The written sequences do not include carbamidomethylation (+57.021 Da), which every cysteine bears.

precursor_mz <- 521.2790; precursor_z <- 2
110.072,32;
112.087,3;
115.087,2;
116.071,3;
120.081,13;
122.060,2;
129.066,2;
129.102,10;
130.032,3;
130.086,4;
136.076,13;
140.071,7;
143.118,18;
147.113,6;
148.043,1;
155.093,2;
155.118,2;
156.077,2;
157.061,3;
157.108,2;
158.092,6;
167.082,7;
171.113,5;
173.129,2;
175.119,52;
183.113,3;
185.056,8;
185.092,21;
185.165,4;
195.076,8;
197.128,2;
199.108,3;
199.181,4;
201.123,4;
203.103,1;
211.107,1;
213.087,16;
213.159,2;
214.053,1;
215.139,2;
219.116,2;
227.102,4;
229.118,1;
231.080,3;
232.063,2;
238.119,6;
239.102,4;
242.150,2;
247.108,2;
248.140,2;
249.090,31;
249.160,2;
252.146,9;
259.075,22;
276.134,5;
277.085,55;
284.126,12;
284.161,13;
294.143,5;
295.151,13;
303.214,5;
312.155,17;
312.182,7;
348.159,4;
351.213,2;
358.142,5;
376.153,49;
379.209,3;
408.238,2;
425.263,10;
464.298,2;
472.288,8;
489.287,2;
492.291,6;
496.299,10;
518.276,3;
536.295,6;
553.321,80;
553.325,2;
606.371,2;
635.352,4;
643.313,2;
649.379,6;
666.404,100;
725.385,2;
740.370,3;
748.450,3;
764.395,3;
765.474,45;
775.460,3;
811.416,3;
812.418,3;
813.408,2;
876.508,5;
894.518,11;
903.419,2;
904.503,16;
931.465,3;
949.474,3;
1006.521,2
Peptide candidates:
1. M[+15.9949]EVLGALHR - very high, 99%
Calculated mass: 1040.5437 Da
Precursor error: -0.2 ppm
Share of listed intensity explained: 68%
Bond coverage: 7 of 8
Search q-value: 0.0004
Source protein: Poly(A) polymerase (LOC118276645, A0A2H1VVS6)
Explained peaks: 175.119 -> y1, 425.263 -> y3, 496.299 -> y4, 553.321 -> y5, 666.404 -> y6, 765.474 -> y7, 894.518 -> y8, 277.085 -> b2, 376.153 -> b3, 157.108 -> y1-H2O, 158.092 -> y1-NH3, 295.151 -> y2-NH3, 408.238 -> y3-NH3, 536.295 -> y5-NH3, 649.379 -> y6-NH3, 748.450 -> y7-NH3, 876.508 -> y8-H2O, 213.087 -> b2-CH4SO, 259.075 -> b2-H2O, 312.155 -> b3-CH4SO, 358.142 -> b3-H2O, 249.090 -> a2, 348.159 -> a3, 129.066 -> int. GA, 143.118 -> int. LG-CO, 171.113 -> int. LG, 185.165 -> int. VL-CO, 201.123 -> int. EV-CO, 211.107 -> int. EV-H2O, 213.159 -> int. VL, 229.118 -> int. EV, 242.150 -> int. LGA, 379.209 -> int. GALH, 110.072 -> imm(H), 112.087 -> imm(R-NH3)

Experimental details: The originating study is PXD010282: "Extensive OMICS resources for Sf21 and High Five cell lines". The study's record names Spodoptera frugiperda and Trichoplusia ni. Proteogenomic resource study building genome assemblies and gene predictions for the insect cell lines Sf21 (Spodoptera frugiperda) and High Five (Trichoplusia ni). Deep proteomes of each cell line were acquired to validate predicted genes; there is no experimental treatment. Recorded for this sample: strain: Sf21; material: cells; extract: tryptic peptides, high pH reversed-phase prefractionated; method: MaxQuant Andromeda peak list, HCD FTMS. The protease here was trypsin. Note that fragments of known charge are reported as if singly charged.